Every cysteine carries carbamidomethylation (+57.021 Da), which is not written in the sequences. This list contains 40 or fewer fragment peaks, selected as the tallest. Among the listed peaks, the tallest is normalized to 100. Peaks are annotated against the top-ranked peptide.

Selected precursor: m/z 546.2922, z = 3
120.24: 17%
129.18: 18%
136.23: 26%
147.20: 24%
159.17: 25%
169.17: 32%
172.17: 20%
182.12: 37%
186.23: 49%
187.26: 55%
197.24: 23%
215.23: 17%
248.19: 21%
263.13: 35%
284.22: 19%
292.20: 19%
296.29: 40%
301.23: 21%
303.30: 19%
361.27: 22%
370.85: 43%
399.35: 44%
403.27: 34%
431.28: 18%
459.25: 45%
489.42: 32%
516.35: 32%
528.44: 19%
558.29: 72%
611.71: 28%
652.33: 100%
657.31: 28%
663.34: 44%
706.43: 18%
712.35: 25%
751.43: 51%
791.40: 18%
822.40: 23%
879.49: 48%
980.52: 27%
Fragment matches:
ion	m/z
y1	147.20
y2	248.19
y3	361.27
y4	489.42
y5	652.33
y6	751.43
y7	822.40
y8	879.49
y9	980.52
b2	263.13
b4	459.25
b5	558.29
b6	657.31
y1-18	129.18
b7-18(2+)	370.85
b8-18(2+)	399.35
y8-18(2+) or a4	431.28
immonium Y	136.23
Peptide candidates: {"DM(ox)PVVVTGAVYQLTK": 0.99}
Chemical formula: C73H121N17O23S; Monoisotopic mass: 1635.8542 Da; Error: +0.4 ppm; Backbone bonds with an ion: 12 of 14; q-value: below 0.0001; Stretches of unproven order: D1-M2, P3-V4

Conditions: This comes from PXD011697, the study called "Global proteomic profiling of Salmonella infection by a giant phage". Species of origin: Salmonella phage SPN3US. Digestion protease: trypsin. The measurements were made on Orbitrap Fusion Lumos. Fragments were measured at unit resolution, so match them within 0.5 m/z.